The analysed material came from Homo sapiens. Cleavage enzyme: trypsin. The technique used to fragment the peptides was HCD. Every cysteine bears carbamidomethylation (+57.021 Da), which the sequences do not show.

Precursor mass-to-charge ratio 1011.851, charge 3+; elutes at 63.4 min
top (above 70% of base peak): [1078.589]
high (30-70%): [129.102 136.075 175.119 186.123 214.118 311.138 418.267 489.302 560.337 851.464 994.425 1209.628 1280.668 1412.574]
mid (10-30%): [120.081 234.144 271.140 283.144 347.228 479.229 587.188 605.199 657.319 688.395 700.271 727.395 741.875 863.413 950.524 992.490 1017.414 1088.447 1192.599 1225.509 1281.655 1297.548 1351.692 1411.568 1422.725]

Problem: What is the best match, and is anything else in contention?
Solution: (+43.01)-AVGKEELGKNINADEAAAMGAVYQAAALSK, probability 0.99

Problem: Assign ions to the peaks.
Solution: 129.10 y1-H2O; 136.08 Y immonium; 186.12 a2; 214.12 b2; 234.14 y2; 271.14 b3; 347.23 y3; 418.27 y4; 489.30 y5; 560.34 y6; 657.32 b6; 688.40 y7; 741.88 b14 2+; 851.46 y8; 950.52 y9; 1078.59 y11; 1192.60 y12-NH3; 1209.63 y12; 1280.67 y13; 1351.69 y14; 1422.73 y15

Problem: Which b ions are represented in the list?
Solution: b2, b3, b6 and b14.

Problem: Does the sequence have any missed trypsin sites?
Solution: Yes, 2: after K4 and K9.

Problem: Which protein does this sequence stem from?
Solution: Hypoxia up-regulated protein 1 (HYOU1, Q9Y4L1), residues 399 to 428.

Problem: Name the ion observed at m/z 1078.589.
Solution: The peak at m/z 1078.589 is the ion y11, which here means the last 11 residues (GAVYQAAALSK), charge 1+.